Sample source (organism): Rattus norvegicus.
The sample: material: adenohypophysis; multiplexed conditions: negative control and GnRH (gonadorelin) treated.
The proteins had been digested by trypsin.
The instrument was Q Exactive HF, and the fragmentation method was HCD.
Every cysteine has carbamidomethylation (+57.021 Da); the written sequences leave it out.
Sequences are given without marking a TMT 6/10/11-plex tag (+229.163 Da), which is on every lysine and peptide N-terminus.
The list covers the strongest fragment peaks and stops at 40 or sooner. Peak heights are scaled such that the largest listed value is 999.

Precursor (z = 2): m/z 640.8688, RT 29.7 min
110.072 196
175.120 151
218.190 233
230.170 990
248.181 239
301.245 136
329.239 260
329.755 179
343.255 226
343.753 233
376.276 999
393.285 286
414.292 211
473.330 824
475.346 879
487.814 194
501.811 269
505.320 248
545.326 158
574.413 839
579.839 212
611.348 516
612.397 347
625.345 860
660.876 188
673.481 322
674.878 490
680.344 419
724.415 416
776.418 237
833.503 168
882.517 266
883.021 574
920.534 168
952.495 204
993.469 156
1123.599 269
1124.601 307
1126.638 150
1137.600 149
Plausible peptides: {"VASMASEK": 0.90}
Mods: only the fixed ones
Calculated monoisotopic mass: 1279.7212 Da
Share of listed intensity explained: 22%
Bonds covered: 3 of 7
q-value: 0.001
Source protein: Ovalbumin (SERPINB14, P01012)
Marked peaks: 376.276: y1 +K; 505.320: y2 +E; 952.495: y7; 329.239: b1 +V; 776.418: b6; 301.245: a1; 230.170: whole tag